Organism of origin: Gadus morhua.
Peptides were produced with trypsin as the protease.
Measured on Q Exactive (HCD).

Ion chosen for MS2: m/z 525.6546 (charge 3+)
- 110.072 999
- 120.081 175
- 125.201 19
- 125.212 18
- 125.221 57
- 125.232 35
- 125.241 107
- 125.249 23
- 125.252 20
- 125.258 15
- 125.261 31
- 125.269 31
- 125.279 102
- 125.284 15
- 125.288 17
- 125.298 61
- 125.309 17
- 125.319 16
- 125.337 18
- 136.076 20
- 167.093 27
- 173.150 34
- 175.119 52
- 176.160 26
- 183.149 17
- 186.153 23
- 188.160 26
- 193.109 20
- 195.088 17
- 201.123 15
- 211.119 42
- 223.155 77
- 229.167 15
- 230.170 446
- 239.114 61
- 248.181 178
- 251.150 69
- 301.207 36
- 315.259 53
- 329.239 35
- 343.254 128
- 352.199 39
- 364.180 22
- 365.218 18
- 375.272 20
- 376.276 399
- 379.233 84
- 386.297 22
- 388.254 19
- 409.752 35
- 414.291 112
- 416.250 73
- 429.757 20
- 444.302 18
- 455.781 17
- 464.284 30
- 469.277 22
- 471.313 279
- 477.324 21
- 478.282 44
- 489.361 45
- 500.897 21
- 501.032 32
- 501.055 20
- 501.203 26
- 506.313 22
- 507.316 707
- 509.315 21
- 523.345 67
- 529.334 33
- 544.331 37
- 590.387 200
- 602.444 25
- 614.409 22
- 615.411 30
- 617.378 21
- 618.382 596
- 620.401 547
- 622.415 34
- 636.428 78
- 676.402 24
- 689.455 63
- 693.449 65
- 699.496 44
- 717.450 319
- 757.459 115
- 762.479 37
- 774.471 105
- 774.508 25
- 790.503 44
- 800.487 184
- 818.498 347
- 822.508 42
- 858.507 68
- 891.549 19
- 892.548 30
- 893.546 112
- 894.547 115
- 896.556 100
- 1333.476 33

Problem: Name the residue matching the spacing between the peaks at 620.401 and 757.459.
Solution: The spacing of 137.058 matches histidine (H), whose residue mass is 137.059.

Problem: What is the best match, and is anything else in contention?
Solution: (tmt)-IAGFVTHLMK(tmt), probability 0.99

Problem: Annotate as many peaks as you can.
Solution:
* 376.276 = y1
* 507.316 = y2
* 620.401 = y3
* 757.459 = y4
* 379.233 = y4²⁺
* 858.507 = y5
* 429.757 = y5²⁺
* 343.254 = b1
* 414.291 = b2
* 471.313 = b3
* 618.382 = b4
* 717.450 = b5
* 818.498 = b6
* 478.282 = b7²⁺
* 800.487 = b6-H2O
* 469.277 = b7-H2O²⁺
* 315.259 = a1
* 386.297 = a2
* 590.387 = a4
* 689.455 = a5
* 790.503 = a6
* 201.123 = VT internal
* 211.119 = TH-CO internal
* 223.155 = HL-CO internal
* 239.114 = TH internal
* 251.150 = HL internal
* 352.199 = THL internal
* 110.072 = imm. H
* 120.081 = imm. F
* 230.170 = tag ion

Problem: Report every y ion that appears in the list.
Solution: y1, y2, y3, y4 and y5.